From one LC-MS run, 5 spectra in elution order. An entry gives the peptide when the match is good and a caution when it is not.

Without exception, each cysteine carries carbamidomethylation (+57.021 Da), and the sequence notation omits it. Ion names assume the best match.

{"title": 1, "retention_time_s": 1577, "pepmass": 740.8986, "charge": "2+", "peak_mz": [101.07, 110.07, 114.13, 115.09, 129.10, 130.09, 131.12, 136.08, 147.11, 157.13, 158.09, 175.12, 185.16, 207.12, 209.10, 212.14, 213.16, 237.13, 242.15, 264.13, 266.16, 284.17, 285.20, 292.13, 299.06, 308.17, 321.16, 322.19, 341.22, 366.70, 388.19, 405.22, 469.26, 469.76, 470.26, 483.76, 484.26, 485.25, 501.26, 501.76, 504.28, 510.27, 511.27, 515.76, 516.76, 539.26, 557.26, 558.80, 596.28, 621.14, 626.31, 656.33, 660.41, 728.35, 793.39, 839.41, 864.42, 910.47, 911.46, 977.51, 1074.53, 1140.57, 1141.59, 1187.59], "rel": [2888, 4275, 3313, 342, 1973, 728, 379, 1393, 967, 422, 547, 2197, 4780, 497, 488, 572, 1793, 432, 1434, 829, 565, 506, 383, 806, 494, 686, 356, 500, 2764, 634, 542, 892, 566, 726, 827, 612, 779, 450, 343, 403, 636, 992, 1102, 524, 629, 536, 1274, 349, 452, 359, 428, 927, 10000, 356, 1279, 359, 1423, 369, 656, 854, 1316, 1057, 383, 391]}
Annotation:
immonium Q: 101.07
immonium H: 110.07
y1-H2O: 129.10
y1-NH3: 130.09
immonium Y: 136.08
y1: 147.11
a2: 185.16
b2: 213.16
y2-H2O: 266.16
y2: 284.17
internal AHV: 308.17
internal LAH: 322.19
b3: 341.22
y7-H2O^2: 388.19
internal YLAH: 485.25
b4: 504.28
y5-H2O: 539.26
y5: 557.26
y11-NH3^2: 626.31
y6: 656.33
y7: 793.39
y8: 864.42
y9: 977.51
y10: 1140.57
Candidate: VIQYLAHVAS[Formyl]SHK
P(correct): 0.45
Other contenders: VIQYLAHVASS[Formyl]HK (0.45)
The doubt is over which residue is modified.

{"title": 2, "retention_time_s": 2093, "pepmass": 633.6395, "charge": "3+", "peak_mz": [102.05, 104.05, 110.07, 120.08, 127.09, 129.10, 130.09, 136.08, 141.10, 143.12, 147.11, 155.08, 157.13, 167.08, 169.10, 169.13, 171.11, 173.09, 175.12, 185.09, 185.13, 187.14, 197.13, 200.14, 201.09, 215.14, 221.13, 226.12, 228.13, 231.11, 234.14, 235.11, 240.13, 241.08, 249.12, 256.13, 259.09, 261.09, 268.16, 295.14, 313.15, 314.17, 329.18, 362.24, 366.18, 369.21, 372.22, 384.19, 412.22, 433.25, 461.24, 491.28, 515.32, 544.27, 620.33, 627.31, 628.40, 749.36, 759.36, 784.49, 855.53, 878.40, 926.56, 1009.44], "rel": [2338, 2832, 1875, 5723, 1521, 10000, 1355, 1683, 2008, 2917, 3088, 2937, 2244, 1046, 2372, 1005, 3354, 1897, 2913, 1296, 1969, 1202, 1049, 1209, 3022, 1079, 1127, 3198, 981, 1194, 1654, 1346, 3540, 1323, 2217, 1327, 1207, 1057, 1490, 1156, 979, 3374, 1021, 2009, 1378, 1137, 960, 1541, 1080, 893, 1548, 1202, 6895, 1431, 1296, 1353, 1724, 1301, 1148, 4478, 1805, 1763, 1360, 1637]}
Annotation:
immonium E: 102.05
immonium M: 104.05
immonium F: 120.08
y1-H2O: 129.10
y1-NH3: 130.09
a2: 143.12
y1: 147.11
b2: 171.11
y2: 234.14
b3: 314.17
internal TNL: 329.18
y3: 362.24
y6-H2O^2: 366.18
b4: 461.24
y4: 491.28
b5-H2O: 544.27
y5: 620.33
y6: 749.36
b7-H2O: 759.36
y7: 878.40
y8: 1009.44
Candidate: VAE[Methyl]FTTNLMEEEEKSK
P(correct): 0.85
Intensity explained: 40% | From protein: Myosin-9 (Myh9, Q8VDD5) | Order not fixed by the main ion series: V1-A2, T5-L8

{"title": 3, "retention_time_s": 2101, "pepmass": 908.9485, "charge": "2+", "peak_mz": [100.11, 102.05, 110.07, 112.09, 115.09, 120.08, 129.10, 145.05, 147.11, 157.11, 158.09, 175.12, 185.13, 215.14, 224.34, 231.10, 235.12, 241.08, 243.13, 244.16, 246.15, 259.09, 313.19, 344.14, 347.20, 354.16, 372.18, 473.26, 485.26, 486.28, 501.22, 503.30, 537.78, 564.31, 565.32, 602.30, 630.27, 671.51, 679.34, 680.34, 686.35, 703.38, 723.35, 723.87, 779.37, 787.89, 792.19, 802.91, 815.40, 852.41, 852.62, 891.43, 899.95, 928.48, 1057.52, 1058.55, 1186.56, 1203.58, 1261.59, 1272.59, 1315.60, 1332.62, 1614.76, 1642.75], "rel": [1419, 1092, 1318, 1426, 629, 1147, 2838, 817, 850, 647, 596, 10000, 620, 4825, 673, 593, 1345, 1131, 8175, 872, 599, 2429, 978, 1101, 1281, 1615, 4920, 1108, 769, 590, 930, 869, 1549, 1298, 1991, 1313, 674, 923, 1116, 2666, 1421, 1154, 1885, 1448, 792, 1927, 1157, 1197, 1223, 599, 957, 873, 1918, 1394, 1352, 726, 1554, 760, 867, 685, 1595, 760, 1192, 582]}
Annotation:
immonium E: 102.05
immonium R-NH3: 112.09
y1-H2O: 157.11
y1-NH3: 158.09
y1: 175.12
a2: 215.14
internal EE-CO: 231.10
internal EE-H2O: 241.08
b2: 243.13
y2: 246.15
internal EE: 259.09
y3: 347.20
b3-H2O: 354.16
b3: 372.18
y8^2: 473.26
b4: 485.26
y4-NH3: 486.28
internal EELE: 501.22
y4: 503.30
y9^2: 537.78
y10^2: 602.30
y6-NH3: 686.35
y6: 703.38
y12^2: 723.35
y13-NH3^2: 779.37
y13^2: 787.89
y7-NH3: 815.40
y14^2: 852.41
p-H2O^2: 899.95
y8-NH3: 928.48
y9-NH3: 1057.52
y10-NH3: 1186.56
y10: 1203.58
y11-NH3: 1315.60
y11: 1332.62
b14: 1642.75
Candidate: IEELEEELEAERTAR
P(correct): 0.90
Intensity explained: 67% | Order not fixed by the main ion series: L8-E9, A10-E11

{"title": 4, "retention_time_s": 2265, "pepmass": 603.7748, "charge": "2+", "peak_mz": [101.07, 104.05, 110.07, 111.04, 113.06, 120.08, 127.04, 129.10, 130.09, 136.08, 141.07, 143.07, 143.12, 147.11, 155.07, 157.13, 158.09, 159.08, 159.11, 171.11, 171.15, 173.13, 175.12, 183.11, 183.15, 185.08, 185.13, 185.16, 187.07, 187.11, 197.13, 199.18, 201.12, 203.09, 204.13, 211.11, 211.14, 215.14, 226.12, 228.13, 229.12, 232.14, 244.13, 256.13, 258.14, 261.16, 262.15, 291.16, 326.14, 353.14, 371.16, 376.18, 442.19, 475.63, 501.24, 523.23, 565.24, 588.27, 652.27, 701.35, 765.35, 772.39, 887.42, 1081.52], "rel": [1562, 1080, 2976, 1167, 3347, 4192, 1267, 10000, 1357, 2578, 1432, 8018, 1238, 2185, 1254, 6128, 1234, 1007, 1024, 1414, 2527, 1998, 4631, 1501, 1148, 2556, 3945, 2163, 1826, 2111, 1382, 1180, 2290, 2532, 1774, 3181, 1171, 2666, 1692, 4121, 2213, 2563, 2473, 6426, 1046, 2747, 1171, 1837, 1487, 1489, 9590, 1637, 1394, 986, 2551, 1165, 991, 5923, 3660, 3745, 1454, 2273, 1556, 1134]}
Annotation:
immonium M: 104.05
y1-NH3: 158.09
y1: 175.12
a2: 228.13
y2: 232.14
b2: 256.13
internal LSG: 258.14
b3-H2O: 353.14
b3: 371.16
b4: 442.19
y5-CH4SO: 501.24
y5: 565.24
y6-CH4SO: 588.27
y6: 652.27
y7: 765.35
y8-CH4SO: 772.39
y9-CH4SO: 887.42
Candidate: [Formyl]-NIDALSGM[Oxidation]EGR
P(correct): 0.75

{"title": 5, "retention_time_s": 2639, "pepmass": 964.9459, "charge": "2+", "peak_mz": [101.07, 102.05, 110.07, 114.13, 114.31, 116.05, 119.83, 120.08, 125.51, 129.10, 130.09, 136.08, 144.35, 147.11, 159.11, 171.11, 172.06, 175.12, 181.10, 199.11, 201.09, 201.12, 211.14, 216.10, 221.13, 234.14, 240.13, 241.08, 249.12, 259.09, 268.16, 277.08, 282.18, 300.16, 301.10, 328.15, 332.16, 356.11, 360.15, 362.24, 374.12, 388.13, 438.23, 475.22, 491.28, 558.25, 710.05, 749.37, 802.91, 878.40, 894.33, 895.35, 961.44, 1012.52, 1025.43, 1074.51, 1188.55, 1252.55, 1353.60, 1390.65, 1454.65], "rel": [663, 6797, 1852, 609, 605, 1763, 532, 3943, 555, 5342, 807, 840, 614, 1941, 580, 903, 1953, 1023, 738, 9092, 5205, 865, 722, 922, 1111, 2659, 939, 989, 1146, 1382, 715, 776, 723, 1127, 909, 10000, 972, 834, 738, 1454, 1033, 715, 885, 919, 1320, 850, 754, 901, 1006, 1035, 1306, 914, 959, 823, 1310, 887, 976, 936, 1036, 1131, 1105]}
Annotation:
immonium E: 102.05
immonium F: 120.08
y1-H2O: 129.10
y1-NH3: 130.09
y1: 147.11
a2: 171.11
b2-H2O: 181.10
b2: 199.11
internal AE: 201.09
internal TN: 216.10
y2: 234.14
internal EE-H2O: 241.08
internal FT: 249.12
internal EE: 259.09
internal M[Oxidation]E: 277.08
a3: 300.16
b3: 328.15
y3: 362.24
internal EEE: 388.13
b4: 475.22
y4: 491.28
b5-H2O: 558.25
y6: 749.37
y7: 878.40
y8-CH4SO: 961.44
y8: 1025.43
y10: 1252.55
y11: 1353.60
y12: 1454.65
Candidate: [Formyl]-VAEFTTNLM[Oxidation]EEEEKSK
P(correct): 0.85
Intensity explained: 69% | From protein: Myosin-9 (Myh9, Q8VDD5) | Order not fixed by the main ion series: V1-A2, N7-L8

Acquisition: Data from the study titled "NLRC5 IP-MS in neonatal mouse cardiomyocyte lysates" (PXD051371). The sample originates from Mus musculus. Neonatal mouse cardiomyocyte lysates were immunoprecipitated with an anti-NLRC5 antibody or control IgG to identify NLRC5-interacting proteins. Runs appear to come from two cell conditions, likely a negative control and NLRC5 overexpression. Proteins were proteolysed with trypsin. Spectra were recorded on Q Exactive HF using HCD fragmentation.